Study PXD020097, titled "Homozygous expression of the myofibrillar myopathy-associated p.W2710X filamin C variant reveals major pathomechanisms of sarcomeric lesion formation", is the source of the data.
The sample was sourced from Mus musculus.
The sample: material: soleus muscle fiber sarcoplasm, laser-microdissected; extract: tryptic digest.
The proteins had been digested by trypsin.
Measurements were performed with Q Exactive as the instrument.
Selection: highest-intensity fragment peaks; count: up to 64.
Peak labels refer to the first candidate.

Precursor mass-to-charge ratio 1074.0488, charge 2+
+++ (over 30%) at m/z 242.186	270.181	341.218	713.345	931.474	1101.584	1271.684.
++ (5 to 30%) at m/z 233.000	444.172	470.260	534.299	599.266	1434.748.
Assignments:
  242.186 a2
  270.181 b2
  341.218 b3
  444.172 int(AENE)
  470.260 b4
  599.266 int(PAETAE)
  713.345 b6
  931.474 y9
  1101.584 y11
  1271.684 y13
  1434.748 y14
Top hit: (cam)-VLAENEYGIGLPAETAESVK, probability 40%